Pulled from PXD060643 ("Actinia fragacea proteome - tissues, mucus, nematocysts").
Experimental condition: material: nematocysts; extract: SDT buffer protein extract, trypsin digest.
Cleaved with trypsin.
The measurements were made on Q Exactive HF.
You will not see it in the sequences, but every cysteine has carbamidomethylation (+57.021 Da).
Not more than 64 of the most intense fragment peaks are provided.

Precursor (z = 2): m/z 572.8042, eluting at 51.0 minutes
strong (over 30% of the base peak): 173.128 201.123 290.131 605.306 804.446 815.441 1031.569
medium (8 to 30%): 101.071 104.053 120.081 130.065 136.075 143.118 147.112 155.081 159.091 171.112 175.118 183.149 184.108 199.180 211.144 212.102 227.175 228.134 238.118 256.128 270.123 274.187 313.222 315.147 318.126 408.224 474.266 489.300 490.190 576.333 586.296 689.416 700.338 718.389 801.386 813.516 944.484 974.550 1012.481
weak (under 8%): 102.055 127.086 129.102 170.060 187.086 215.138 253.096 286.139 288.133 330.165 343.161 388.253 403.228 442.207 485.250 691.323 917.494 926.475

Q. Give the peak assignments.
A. y1 +R 175.118 | y2 +V 274.187 | y3 +E 403.228 | y4 +A 474.266 | y5 +M 605.306 | y6 +L 718.389 | y7 +P 815.441 | y7^2+ 408.224 | y8 +E 944.484 | b2 +SL 201.123 | b3 +E 330.165 | y8-H2O 926.475 | a2 173.128 | internal PL-CO 183.149 | internal PL 211.144 | immonium E 102.055 | immonium M 104.053

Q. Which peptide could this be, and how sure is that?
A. SLEPLMAEVR (99%)

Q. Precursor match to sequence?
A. Calculated m/z 572.8052 implies an error of -1.7 ppm.